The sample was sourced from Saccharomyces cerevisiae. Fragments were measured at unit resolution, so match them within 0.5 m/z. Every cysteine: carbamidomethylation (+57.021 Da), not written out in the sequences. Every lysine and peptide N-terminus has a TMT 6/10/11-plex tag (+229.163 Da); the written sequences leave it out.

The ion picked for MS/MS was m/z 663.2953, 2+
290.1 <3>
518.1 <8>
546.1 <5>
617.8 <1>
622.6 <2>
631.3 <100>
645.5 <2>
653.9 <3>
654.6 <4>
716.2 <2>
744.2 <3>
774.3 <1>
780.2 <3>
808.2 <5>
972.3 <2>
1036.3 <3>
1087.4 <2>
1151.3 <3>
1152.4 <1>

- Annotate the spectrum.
  290.1 y2 +DR
546.1 b3 +NSD
808.2 b5 +M(+15.99)D
1036.3 b7 +VE
1151.3 b8 +D
1152.4 b8 isotope

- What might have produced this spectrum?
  {"NSDM(+15.99)DVEDR": "99%"}

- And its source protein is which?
  Translation initiation factor eIF2B subunit epsilon (GCD6, P32501), residues 18 to 26.

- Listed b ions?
  b3, b5, b7 and b8.

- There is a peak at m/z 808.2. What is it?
  At m/z 808.2 the ion is b5, which denotes the first 5 residues (NSDMD), charge 1+.

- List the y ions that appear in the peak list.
  y2.